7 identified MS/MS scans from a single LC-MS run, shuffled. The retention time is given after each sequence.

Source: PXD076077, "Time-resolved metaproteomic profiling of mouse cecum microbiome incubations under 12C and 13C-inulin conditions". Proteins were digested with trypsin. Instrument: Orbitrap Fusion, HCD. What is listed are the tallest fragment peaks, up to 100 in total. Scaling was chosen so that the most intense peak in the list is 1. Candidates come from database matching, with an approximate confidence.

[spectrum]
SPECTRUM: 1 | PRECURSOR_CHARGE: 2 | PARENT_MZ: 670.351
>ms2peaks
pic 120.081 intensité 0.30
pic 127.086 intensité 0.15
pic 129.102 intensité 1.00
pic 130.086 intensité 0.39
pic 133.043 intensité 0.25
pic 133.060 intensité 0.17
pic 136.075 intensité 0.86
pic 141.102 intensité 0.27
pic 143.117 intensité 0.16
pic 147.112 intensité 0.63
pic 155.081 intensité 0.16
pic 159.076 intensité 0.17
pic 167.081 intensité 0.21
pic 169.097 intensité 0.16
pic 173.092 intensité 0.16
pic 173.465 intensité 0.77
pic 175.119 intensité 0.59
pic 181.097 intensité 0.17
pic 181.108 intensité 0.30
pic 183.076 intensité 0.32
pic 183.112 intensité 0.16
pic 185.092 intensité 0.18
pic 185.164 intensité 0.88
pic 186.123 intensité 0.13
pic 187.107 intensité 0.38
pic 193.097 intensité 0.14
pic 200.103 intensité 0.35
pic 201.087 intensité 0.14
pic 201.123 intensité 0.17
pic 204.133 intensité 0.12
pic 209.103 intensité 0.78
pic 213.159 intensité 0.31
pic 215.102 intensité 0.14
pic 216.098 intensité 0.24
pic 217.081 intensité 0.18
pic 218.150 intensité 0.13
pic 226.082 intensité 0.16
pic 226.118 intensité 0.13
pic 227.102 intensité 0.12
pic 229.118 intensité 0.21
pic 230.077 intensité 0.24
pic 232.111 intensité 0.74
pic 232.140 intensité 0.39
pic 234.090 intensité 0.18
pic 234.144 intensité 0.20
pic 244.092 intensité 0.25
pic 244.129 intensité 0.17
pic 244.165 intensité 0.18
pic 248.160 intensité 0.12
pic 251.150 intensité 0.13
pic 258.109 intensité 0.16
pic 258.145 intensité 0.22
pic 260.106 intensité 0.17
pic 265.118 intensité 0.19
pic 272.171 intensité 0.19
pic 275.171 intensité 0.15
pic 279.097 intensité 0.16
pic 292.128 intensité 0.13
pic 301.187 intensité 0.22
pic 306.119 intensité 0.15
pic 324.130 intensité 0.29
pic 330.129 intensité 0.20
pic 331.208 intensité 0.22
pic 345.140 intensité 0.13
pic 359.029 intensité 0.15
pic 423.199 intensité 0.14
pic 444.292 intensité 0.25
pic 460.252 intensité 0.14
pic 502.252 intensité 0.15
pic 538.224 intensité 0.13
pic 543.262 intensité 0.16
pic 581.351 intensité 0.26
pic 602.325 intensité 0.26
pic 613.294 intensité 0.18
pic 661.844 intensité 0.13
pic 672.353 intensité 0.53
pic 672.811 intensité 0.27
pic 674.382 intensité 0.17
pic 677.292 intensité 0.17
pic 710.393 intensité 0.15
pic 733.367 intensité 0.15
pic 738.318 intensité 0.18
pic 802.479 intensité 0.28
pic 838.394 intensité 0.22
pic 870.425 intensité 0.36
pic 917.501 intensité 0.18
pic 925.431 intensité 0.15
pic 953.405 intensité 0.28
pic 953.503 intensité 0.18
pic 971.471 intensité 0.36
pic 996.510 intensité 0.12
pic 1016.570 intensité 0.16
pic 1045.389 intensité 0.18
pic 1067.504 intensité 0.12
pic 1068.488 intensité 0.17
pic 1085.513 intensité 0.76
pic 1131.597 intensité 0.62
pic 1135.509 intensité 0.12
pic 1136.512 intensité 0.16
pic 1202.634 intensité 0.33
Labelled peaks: y1 (175.119) | y6 (674.382) | y7 (802.479) | y8 (917.501) | y9 (1016.570) | y10 (1131.597) | y11 (1202.634) | b2 (209.103) | b3 (324.130) | b4 (423.199) | b5 (538.224) | b3-H2O (306.119) | a2 (181.108) | precursor-NH3^2+ (661.844)
Top candidate: HADVDKVVEATR
P(correct): 0.99
RT: 12.4 min

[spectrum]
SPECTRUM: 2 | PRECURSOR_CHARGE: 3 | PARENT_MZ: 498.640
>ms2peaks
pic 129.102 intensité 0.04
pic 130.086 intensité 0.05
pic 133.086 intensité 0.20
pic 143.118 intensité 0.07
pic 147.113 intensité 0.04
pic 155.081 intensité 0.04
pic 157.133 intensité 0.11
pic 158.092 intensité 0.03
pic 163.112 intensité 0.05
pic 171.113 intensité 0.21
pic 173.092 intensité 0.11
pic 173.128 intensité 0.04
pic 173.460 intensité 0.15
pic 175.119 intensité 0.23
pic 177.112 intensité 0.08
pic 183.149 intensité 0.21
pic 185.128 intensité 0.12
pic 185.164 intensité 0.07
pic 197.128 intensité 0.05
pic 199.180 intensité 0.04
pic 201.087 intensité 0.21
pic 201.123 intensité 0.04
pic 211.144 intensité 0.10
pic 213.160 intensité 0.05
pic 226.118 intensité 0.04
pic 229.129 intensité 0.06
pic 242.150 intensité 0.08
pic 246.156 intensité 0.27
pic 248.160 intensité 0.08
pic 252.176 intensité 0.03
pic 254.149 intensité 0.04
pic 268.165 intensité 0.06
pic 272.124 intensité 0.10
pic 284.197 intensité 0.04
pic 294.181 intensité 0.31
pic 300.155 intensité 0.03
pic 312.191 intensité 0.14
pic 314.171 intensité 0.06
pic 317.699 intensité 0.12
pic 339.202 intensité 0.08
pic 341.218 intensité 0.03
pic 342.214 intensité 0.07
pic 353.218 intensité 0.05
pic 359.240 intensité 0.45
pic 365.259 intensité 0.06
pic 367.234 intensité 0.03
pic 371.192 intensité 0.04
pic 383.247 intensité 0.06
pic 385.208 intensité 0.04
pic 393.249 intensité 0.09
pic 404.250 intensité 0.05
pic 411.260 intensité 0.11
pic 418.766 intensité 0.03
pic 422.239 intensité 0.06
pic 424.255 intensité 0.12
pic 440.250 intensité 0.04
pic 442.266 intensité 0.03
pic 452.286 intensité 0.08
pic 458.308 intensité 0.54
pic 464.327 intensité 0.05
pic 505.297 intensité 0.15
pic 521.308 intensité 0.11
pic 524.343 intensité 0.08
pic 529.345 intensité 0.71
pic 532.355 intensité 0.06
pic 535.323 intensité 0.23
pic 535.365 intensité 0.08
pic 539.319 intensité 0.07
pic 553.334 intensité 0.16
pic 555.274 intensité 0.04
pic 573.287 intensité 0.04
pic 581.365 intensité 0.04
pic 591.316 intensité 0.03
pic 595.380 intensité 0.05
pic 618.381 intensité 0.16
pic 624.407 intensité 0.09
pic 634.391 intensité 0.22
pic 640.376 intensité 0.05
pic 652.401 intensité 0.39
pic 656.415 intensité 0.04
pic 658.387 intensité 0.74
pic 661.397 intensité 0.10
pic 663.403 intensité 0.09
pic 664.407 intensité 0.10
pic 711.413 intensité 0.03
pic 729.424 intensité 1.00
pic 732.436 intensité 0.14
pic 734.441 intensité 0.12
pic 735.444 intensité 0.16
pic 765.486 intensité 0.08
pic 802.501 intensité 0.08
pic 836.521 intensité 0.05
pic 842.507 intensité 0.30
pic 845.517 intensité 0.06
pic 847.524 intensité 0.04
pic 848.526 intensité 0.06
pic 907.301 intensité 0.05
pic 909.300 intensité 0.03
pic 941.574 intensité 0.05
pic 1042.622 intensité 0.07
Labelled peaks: y1 (175.119) | y2 (246.156) | y3 (359.240) | y4 (458.308) | y5 (529.345) | y6 (658.387) | y7 (729.424) | y8 (842.507) | y9 (941.574) | y10 (1042.622) | b2 (171.113) | b3 (242.150) | b4 (339.202) | b5 (452.286) | b6 (553.334) | b7 (652.401) | b8 (765.486) | b9 (836.521) | y1-NH3 (158.092) | y2-NH3 (229.129) | y3-NH3 (342.214) | y6-H2O (640.376) | y7-H2O (711.413) | b6-H2O (535.323) | b7-H2O (634.391) | a2 (143.118) | a7 (624.407) | int(IA-CO) (157.133) | int(AE-CO) (173.092) | int(TV-CO) (173.128) | int(PI-CO) (183.149) | int(IA) (185.128) | int(VI-CO) (185.164) | int(AE) (201.087) | int(TV) (201.123) | int(PI) (211.144) | int(VI) (213.160) | int(GAP) (226.118) | int(AEA) (272.124) | int(VIA) (284.197) | int(PIT-H2O) (294.181) | int(EAV) (300.155) | int(PIT) (312.191) | int(IAE) (314.171) | int(AEAV) (371.192) | int(IAEA) (385.208) | int(PITV) (411.260) | int(PITVI) (524.343) | int(PITVIA) (595.380)
Top candidate: LGAPITVIAEAVLAR
P(correct): 0.99
RT: 78.3 min

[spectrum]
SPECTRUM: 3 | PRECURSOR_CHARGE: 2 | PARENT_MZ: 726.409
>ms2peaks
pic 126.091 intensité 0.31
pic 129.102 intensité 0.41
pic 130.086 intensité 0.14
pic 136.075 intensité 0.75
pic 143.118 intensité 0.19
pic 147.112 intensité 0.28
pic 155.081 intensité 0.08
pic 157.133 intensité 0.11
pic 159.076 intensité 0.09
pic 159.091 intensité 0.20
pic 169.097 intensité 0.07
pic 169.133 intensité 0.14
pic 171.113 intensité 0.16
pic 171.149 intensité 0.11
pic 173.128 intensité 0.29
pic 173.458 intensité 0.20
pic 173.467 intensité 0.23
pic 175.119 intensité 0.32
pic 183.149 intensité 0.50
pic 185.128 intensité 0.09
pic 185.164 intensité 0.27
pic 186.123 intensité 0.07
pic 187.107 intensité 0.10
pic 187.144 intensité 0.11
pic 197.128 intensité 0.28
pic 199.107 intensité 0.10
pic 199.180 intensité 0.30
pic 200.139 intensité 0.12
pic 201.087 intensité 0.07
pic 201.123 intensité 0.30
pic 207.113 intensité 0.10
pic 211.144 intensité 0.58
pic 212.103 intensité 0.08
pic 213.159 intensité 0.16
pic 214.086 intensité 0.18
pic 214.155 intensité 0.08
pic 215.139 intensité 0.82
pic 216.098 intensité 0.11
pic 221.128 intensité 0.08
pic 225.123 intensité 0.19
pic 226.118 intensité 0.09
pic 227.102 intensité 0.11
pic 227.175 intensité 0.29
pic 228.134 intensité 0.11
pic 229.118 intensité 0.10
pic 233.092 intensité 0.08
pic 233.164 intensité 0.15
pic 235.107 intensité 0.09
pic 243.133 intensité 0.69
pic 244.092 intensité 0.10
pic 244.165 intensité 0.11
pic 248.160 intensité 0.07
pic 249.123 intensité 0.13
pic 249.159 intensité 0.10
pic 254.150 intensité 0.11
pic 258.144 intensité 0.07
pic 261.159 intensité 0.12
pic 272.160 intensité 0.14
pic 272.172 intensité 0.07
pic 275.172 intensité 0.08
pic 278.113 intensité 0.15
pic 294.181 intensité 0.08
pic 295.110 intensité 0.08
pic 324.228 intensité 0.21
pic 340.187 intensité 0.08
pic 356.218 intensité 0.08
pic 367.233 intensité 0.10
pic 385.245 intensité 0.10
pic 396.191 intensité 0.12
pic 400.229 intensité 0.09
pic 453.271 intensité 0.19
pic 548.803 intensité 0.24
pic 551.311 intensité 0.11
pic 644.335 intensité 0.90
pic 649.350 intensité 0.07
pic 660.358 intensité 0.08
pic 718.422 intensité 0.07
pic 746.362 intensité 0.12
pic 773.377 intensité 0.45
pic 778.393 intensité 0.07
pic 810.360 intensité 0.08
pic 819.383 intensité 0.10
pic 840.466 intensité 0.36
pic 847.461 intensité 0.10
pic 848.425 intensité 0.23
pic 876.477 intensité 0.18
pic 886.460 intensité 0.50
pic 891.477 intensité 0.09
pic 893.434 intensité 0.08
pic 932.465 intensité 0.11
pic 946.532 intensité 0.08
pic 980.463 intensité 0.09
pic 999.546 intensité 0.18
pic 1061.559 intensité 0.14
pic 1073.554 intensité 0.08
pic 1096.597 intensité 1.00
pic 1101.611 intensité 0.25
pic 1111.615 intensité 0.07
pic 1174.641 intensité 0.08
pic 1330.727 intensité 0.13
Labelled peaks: y1 (175.119) | y6 (644.335) | y7 (773.377) | y8 (886.460) | y9 (999.546) | y10 (1096.597) | y10^2+ (548.803) | b2 (243.133) | b3 (356.218) | b4 (453.271) | b2-H2O (225.123) | a2 (215.139) | int(PGV) (254.150) | int(ILP) (324.228) | int(IEP) (340.187)
Top candidate: EILPLIEPGVSER
P(correct): 0.99
RT: 57.2 min

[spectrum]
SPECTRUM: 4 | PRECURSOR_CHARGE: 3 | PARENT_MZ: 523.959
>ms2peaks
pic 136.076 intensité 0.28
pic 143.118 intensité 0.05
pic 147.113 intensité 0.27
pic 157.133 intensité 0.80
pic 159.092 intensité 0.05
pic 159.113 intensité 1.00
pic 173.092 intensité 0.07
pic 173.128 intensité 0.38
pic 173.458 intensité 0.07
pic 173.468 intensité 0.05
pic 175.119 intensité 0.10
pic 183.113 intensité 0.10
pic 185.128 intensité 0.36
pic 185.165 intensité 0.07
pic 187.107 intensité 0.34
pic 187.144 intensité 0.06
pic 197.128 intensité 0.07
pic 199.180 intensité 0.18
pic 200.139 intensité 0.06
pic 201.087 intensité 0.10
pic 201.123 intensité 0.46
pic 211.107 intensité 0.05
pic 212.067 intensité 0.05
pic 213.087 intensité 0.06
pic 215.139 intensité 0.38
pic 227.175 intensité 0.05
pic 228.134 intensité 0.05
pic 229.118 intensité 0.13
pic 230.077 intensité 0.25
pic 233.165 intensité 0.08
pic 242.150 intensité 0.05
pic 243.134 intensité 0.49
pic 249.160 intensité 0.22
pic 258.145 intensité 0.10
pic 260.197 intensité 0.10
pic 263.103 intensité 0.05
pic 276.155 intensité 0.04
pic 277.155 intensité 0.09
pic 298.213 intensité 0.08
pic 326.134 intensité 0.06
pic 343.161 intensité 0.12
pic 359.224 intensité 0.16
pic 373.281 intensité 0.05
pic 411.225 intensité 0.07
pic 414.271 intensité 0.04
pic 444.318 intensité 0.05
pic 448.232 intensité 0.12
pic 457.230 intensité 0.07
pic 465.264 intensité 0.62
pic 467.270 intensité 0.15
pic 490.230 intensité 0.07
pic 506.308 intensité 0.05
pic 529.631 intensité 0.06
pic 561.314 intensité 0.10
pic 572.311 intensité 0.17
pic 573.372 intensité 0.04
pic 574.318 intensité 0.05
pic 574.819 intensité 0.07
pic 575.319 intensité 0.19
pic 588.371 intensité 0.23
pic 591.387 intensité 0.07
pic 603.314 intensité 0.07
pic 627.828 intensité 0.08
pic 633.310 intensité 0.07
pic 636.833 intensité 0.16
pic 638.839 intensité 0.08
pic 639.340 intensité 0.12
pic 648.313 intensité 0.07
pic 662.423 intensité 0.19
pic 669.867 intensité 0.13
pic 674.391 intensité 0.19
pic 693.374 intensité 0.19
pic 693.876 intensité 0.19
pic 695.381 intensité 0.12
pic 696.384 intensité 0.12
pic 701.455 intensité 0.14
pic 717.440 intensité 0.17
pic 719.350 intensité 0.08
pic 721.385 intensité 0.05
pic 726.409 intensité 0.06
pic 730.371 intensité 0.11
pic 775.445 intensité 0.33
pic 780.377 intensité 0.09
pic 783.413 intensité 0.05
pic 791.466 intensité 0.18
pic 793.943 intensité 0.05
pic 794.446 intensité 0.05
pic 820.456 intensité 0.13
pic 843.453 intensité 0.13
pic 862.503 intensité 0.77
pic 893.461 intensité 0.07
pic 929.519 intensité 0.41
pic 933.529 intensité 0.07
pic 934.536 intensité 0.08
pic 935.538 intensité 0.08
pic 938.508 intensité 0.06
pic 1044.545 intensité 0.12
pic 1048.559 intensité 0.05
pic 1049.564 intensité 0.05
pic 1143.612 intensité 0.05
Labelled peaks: y1 (147.113) | y2 (260.197) | y4 (414.271) | y6 (717.440) | y6^2+ (359.224) | y8 (929.519) | y8^2+ (465.264) | y9 (1044.545) | y10 (1143.612) | y10^2+ (572.311) | y11^2+ (636.833) | y12^2+ (693.374) | b2 (185.128) | b3 (298.213) | y11-H2O^2+ (627.828) | a2 (157.133) | int(LEVD) (457.230) | y12^2+ isotope (693.876)
Top candidate: ALLEVDPDFRGPLK
P(correct): 0.99
Further peaks fit a co-eluting peptide: SVAEAFAILK, charge 2, m/z 524.81; its peaks: b2 (187.107) | b3 (258.145) | y3 (373.281) | y4 (444.318) | y5 (591.387) | y6 (662.423) | y7 (791.466) | y8 (862.503)
RT: 54.4 min

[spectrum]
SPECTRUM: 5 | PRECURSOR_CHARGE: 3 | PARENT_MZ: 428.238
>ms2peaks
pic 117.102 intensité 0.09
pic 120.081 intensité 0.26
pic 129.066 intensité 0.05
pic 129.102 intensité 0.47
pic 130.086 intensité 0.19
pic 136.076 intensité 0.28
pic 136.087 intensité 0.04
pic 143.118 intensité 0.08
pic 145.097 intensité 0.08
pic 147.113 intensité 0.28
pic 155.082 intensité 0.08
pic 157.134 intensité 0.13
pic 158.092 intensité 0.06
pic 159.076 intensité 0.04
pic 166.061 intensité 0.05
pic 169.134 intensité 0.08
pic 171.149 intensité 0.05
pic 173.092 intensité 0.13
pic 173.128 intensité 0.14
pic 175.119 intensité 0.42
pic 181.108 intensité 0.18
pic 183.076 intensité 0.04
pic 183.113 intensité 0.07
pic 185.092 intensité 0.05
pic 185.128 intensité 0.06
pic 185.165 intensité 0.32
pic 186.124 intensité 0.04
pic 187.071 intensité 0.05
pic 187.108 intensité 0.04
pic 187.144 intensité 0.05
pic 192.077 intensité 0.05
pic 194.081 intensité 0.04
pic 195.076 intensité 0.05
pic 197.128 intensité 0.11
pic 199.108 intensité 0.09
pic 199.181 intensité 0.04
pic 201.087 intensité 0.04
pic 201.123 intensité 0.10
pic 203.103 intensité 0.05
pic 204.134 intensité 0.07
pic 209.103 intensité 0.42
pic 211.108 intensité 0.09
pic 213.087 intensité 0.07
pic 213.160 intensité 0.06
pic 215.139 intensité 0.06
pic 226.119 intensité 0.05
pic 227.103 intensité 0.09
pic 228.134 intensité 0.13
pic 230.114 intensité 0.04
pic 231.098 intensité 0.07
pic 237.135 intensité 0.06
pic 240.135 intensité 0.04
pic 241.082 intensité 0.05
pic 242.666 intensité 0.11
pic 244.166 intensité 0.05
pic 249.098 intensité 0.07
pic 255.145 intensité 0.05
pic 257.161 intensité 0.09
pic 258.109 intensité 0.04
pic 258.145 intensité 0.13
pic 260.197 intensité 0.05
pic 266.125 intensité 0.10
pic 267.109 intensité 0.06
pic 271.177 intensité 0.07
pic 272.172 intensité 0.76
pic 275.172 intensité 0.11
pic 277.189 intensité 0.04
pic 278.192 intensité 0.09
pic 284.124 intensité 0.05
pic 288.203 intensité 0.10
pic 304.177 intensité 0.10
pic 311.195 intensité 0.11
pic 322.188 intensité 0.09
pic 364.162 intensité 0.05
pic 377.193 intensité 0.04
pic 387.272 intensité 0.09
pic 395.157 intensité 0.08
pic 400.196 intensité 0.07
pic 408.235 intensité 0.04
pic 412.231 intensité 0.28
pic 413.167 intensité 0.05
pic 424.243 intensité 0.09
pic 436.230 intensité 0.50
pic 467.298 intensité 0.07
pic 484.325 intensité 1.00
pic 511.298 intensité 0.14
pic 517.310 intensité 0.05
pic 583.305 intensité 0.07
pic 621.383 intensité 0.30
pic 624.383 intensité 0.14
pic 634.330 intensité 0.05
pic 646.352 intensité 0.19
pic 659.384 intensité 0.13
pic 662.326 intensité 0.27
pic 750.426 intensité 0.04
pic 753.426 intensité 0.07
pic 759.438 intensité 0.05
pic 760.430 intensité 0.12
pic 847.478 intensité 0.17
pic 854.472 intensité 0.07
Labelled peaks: y1 (175.119) | y2 (288.203) | y3 (387.272) | y4 (484.325) | y4^2+ (242.666) | y5 (621.383) | y5^2+ (311.195) | y6 (750.426) | y7 (847.478) | y7^2+ (424.243) | b2 (209.103) | b3 (322.188) | b4 (436.230) | b6 (662.326) | b7^2+ (400.196) | y1-NH3 (158.092) | y2-NH3 (271.177) | y4-NH3 (467.298) | b3-H2O (304.177) | a2 (181.108) | a4 (408.235) | a6 (634.330) | int(PEH) (364.162)
Top candidate: HALNPEHPVLR
P(correct): 0.99
Further peaks fit a co-eluting peptide: VQEATELVHQK, charge 3, m/z 427.90; its peaks: y1 (147.113) | b2 (228.134) | y2 (275.172) | y3 (412.231) | y4 (511.298) | y5 (624.383) | y6 (753.426) | y7 (854.472)
RT: 12.2 min

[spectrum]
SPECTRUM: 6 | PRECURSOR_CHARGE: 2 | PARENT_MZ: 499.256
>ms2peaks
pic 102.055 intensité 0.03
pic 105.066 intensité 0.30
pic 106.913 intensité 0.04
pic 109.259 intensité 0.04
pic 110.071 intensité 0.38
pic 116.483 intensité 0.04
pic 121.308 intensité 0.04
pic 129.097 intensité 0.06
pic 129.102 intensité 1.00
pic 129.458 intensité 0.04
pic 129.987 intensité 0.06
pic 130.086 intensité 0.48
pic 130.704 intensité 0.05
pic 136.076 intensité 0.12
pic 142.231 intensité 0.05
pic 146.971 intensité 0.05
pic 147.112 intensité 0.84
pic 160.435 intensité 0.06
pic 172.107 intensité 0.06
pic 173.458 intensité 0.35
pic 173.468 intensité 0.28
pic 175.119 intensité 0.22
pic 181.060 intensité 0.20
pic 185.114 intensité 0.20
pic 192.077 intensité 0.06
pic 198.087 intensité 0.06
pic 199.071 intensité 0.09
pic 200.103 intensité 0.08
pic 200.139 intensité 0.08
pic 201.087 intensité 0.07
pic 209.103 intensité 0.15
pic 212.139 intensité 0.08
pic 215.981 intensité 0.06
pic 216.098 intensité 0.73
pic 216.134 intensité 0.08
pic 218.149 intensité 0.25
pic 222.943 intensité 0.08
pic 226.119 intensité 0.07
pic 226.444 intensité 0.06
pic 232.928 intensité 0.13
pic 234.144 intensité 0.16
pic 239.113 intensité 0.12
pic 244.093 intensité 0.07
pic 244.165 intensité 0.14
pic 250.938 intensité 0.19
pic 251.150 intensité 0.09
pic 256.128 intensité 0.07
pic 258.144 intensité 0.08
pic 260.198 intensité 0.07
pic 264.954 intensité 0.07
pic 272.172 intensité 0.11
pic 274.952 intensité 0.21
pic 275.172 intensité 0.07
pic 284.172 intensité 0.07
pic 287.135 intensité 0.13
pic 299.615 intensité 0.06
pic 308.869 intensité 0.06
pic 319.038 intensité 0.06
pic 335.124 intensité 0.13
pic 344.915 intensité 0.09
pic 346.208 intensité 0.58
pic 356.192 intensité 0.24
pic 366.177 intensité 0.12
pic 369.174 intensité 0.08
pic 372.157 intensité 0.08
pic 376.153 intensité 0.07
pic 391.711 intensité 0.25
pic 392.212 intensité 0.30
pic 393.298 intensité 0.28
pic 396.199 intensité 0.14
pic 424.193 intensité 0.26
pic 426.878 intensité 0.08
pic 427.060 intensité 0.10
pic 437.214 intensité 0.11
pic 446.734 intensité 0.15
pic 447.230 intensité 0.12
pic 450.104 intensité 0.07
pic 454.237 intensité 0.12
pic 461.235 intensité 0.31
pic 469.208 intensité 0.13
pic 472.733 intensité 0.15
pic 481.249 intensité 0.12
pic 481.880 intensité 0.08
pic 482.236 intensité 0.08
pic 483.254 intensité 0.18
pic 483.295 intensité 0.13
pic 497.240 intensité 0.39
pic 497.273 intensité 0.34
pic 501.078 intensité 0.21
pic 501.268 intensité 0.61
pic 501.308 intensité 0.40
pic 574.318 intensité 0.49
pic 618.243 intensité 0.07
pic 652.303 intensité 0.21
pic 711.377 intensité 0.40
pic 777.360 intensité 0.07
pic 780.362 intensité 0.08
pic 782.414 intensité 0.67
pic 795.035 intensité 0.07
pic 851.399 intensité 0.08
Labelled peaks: y1 (147.112) | y2 (218.149) | y3 (275.172) | y4 (346.208) | y5 (461.235) | y6 (574.318) | y7 (711.377) | y7^2+ (356.192) | y8 (782.414) | y8^2+ (391.711) | b2 (216.098) | b3 (287.135) | b4 (424.193) | b6 (652.303) | b8 (780.362) | b9 (851.399) | y1-H2O (129.102) | y1-NH3 (130.086) | y2-H2O (200.139) | y3-NH3 (258.144) | y9-H2O^2+ (446.734) | y9-NH3^2+ (447.230) | b2-H2O (198.087) | b2-NH3 (199.071) | a4 (396.199) | int(AGA) (200.103) | int(DAG) (244.093) | int(HID) (366.177) | int(AHID) (437.214) | Imm-H (110.071)
Top candidate: SQAHIDAGAK
P(correct): 0.99
RT: 6.7 min

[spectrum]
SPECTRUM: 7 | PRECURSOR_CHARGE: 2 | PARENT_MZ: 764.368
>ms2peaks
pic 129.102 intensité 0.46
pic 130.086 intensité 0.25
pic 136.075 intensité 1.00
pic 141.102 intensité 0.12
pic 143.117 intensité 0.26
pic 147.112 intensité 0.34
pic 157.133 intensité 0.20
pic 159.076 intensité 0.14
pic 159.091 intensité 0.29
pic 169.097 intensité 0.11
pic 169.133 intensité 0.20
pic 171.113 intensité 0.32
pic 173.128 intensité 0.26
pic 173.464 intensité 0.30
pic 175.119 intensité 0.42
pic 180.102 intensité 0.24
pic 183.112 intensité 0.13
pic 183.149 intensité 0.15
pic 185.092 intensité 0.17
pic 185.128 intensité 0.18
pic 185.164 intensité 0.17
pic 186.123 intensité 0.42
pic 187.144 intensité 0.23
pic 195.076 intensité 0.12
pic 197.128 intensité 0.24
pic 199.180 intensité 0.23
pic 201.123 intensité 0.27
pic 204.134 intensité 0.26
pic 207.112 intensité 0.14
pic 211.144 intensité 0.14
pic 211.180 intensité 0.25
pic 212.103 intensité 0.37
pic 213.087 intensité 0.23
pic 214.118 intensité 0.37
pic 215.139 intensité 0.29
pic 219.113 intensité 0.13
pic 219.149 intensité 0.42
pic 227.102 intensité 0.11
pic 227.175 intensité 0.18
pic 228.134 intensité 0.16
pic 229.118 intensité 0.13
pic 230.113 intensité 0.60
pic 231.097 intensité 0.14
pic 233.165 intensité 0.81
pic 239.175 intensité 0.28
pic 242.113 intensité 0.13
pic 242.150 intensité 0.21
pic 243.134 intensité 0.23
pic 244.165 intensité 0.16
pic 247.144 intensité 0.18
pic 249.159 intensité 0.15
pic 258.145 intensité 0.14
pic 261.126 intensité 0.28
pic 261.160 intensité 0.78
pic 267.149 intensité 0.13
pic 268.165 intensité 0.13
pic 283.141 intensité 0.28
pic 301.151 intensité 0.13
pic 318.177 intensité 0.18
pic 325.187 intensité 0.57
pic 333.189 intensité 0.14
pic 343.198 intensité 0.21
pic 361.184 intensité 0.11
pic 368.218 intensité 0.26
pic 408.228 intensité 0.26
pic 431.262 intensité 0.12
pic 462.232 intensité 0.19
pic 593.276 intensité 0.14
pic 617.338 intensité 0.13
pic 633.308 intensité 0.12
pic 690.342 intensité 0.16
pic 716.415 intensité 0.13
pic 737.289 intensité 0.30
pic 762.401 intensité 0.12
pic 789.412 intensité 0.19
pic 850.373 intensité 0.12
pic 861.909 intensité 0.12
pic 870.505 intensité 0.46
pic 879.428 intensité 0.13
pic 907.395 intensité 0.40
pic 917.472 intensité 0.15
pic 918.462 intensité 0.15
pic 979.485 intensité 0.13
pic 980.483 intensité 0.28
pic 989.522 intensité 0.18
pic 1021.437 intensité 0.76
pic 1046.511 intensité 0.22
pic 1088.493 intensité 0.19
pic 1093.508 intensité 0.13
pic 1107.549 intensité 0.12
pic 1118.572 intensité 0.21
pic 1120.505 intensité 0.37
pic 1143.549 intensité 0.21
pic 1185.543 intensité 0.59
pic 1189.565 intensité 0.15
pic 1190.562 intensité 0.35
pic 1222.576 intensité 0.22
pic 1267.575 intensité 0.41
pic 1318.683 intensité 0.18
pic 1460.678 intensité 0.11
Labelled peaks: y1 (175.119) | y3 (333.189) | y4 (462.232) | y6 (737.289) | y7 (850.373) | y8 (907.395) | y9 (1021.437) | y10 (1120.505) | y11 (1267.575) | b2 (261.160) | b3 (408.228) | a2 (233.165)
Top candidate: IFFVNGLC(cam)DESAR
P(correct): 0.99
RT: 55.8 min